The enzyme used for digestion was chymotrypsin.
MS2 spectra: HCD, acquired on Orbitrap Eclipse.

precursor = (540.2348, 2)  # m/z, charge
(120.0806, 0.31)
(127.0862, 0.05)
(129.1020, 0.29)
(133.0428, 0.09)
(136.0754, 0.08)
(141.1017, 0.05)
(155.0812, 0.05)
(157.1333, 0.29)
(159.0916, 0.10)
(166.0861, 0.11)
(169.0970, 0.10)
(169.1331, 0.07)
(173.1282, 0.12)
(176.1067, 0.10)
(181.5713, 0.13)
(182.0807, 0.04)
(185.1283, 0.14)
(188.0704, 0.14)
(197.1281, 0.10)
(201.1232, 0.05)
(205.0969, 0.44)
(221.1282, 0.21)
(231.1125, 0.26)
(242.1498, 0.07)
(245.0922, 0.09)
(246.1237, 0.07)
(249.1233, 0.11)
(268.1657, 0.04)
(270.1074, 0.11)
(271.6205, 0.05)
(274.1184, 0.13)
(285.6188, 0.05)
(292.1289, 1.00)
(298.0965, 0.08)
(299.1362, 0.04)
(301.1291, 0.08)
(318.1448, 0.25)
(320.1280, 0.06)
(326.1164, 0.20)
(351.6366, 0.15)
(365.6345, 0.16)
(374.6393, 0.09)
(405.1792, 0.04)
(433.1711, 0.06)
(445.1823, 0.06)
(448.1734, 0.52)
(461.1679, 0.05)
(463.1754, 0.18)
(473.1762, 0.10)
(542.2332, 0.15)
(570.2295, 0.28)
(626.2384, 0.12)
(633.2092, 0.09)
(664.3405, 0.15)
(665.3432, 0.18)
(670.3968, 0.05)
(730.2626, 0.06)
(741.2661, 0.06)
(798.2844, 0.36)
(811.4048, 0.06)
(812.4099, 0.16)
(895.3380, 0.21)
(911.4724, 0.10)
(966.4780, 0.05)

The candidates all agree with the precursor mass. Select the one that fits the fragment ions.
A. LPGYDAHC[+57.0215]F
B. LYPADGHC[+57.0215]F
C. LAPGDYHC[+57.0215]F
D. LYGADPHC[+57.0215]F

C, which is LAPGDYHC[+57.0215]F. Matched b and y fragment ions: 4 for A, 3 for B, 9 for C and 3 for D.

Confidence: 99%
Fragment assignments:
120.0806 → imm. F
133.0428 → imm. C(cam)
136.0754 → imm. Y
157.1333 → a2
166.0861 → y1
185.1283 → b2
270.1074 → PGD internal
326.1164 → y2
433.1711 → PGDY internal
448.1734 → y7^2
463.1754 → y3
473.1762 → GDYH internal
570.2295 → PGDYH internal
626.2384 → y4
730.2626 → PGDYHC[+57.0215] internal
741.2661 → y5
798.2844 → y6
895.3380 → y7